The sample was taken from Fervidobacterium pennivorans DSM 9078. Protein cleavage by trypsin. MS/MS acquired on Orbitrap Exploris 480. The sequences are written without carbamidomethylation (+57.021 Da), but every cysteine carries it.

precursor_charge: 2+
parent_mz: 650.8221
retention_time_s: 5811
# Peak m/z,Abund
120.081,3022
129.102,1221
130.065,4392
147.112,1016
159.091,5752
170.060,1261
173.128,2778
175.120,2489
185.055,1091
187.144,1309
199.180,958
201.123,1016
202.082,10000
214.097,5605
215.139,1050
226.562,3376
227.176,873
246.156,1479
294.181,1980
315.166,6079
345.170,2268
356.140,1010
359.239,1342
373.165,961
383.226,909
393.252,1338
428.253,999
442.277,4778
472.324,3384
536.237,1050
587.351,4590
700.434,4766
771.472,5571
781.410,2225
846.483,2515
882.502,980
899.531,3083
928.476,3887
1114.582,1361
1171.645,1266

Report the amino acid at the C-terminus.
That is lysine (K).

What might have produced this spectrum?
WWFSSDVVFK
Assignment confidence: 0.99

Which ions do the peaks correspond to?
- immonium F, 120.081
- y1-H2O+, 129.102
- y1+, 147.112
- immonium W, 159.091
- y2+, 294.181
- a2+, 345.170
- b2+, 373.165
- y3+, 393.252
- y7+, 781.410
- y8+, 928.476

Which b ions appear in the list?
b2.

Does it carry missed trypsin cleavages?
None.

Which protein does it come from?
Reverse gyrase (rgy, H9UDK4), residues 558 to 567.